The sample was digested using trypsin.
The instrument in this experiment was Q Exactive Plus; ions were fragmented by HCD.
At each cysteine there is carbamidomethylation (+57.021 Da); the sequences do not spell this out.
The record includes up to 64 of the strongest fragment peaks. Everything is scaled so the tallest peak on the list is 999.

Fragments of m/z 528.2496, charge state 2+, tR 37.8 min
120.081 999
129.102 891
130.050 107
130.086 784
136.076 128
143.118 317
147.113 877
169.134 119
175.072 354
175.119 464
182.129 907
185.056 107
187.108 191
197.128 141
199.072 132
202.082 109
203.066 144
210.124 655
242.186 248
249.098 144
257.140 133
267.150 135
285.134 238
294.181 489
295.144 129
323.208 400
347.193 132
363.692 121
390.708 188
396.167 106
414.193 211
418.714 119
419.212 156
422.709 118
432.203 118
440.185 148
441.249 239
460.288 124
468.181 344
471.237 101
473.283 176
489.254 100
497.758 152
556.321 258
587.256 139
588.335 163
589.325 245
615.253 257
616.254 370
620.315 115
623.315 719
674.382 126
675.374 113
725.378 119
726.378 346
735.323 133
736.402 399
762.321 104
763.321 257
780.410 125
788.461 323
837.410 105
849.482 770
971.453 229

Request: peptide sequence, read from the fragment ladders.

The precursor, m/z 528.2496 with charge state 2+, has neutral mass 1054.485 Da.

y ladder as read from the C-terminus, with water plus a proton (19.018) as the base:
y1 147.113: +128.095 = K
y2 294.181: +147.068 = F
y3 441.249: +147.068 = F
y5 725.378: +284.129 = maybe F + H; order not shown
Whole peptide (MH+) minus the last y ion: 330.11 = a gap that this step does not resolve

Series: b; read from: N-terminus; start: a proton (1.007):
b2 203.066: +202.059 = maybe A + M, or D + S; order not shown
b4 468.181: +265.115 = maybe H + Q; order not shown
b5 615.253: +147.072 = F
b6 762.321: +147.068 = F
Last b -> MH+ - H2O (whole peptide): 275.16 = maybe F + K; order not shown

Between the cleavages of b 203.066 and y 725.378, by the precursor mass: 128.06 = Q
Between the cleavages of b 468.181 and y 725.378, by the precursor mass: 137.06 = H

So far the sequence reads <gap 202.059>QHFFFK, with masses in place of the unread parts.

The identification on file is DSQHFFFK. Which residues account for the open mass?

202.059: DS, 202.059 by calculation
Total: 1054.487 Da calculated, 1054.485 Da from the precursor.

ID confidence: 0.99
Peaks accounted for: {"immonium F": 120.081, "y1-H2O": 129.102, "y1-NH3": 130.086, "y1": 147.113, "a2": 175.072, "b2-H2O": 185.056, "b2": 203.066, "y2": 294.181, "int. HFF": 432.203, "y3": 441.249, "b4": 468.181, "a5": 587.256, "b5": 615.253, "y5": 725.378, "b6": 762.321}